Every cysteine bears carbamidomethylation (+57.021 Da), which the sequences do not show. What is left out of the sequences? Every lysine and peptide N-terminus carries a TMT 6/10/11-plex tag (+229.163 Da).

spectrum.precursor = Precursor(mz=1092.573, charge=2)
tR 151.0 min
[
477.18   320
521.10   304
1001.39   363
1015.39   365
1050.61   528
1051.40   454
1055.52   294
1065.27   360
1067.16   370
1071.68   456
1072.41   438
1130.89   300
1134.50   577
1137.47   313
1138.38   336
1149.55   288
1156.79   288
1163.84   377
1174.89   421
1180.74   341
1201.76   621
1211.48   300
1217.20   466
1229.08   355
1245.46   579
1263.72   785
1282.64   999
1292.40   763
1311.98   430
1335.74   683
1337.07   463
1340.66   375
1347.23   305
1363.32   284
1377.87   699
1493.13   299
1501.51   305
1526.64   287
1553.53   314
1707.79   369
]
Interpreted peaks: 477.18 [y2]; 1134.50 [y8]; 1363.32 [y10]; 1526.64 [y11]; 1050.61 [b7]; 1707.79 [b13]
Best hit: LIAMYNDGAEVWDTK - 90%
Theoretical neutral mass: 2183.1338 Da; Explained intensity: 14%; Bond coverage: 4 of 14; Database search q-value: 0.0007; Protein match: WD repeat-containing protein 11 (WDR11, Q9BZH6); Protein positions: 766-780; Organism: Homo sapiens; Residues whose order the peaks leave open: L1-M4, N6-D7, G8-D13, T14-K15

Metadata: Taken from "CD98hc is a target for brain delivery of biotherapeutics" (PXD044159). This one is from Homo sapiens. Protein cleavage by trypsin. Instrument used: Orbitrap Fusion. Fragmentation used: CID. Fragment tolerance: 0.5 m/z.